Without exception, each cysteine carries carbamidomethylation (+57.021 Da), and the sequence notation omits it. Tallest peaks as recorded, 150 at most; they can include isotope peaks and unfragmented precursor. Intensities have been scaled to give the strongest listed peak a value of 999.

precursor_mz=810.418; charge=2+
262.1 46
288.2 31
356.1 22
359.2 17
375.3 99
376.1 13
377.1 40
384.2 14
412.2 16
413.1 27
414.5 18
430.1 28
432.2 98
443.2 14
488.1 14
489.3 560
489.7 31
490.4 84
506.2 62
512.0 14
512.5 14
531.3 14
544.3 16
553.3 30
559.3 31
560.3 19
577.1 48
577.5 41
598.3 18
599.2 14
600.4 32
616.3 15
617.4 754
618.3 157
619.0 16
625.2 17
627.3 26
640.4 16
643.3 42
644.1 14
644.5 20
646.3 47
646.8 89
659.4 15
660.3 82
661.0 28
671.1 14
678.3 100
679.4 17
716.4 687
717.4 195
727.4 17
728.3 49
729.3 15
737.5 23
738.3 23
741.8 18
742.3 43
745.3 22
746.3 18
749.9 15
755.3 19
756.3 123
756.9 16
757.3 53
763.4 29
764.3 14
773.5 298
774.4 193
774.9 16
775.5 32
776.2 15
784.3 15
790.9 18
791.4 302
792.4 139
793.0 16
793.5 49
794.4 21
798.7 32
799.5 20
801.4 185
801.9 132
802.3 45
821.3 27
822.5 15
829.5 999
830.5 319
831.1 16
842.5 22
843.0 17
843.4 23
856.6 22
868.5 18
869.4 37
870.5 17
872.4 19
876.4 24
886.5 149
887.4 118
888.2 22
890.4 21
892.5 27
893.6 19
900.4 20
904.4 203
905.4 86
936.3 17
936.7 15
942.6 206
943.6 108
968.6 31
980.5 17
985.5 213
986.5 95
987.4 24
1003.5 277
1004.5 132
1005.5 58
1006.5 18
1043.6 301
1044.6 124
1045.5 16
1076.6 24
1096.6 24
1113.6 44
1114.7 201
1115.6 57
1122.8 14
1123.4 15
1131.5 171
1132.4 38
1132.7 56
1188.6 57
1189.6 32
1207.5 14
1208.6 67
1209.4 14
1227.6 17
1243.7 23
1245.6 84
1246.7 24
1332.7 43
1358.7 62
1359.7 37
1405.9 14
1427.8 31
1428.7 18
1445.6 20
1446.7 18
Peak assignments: b2 (262.1), y2 (288.2), y3 (375.3), y3 iso1 (376.1), b3 (377.1), y4 (432.2), y5 (489.3), b4 (506.2), b5-H2O (559.3), y6-NH3 (600.4), y6 (617.4), y6 iso1 (618.3), b6-H2O (660.3), b6 (678.3), b6 iso1 (679.4), y7 (716.4), y7 iso1 (717.4), a7 (763.4), b7 (791.4), b7 iso1 (792.4), p-H2O^2 (801.4), y8 (829.5), y8 iso1 (830.5), b8-H2O (886.5), b8 (904.4), b8 iso1 (905.4), y9 (942.6), y9 iso1 (943.6), b9-H2O (985.5), b9 (1003.5), b9 iso1 (1004.5), y10 (1043.6), y10 iso1 (1044.6), b10-H2O (1113.6), y11 (1114.7), y11 iso1 (1115.6), b10 (1131.5), b10 iso1 (1132.4), b11 (1188.6), b11 iso1 (1189.6), y12 (1243.7), b12 (1245.6), b12 iso1 (1246.7), b13 (1332.7), y13 (1358.7), y13 iso1 (1359.7), b14-H2O (1427.8)
Proposed sequence: FNDEATILVQGGSLR - 0.99
Elemental formula: C70H114N20O24
Calculated mass: 1618.8315 Da
Intensity explained: 70%
Bond coverage: 12 of 14
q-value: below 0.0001
Order not shown by the fragments: F1-N2, L14-R15

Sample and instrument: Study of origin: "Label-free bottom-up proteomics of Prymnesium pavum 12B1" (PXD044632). Sample: Prymnesium parvum. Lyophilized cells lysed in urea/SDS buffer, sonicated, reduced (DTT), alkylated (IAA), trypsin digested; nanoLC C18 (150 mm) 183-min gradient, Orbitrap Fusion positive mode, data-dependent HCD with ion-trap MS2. Experimental condition: strain: 12B1; material: lyophilized cell pellet; extract: tryptic peptides (urea/SDS lysate). Proteolytic enzyme: trypsin. These are CID spectra acquired on Orbitrap Fusion. MS2 resolution: low (0.5 m/z tolerance).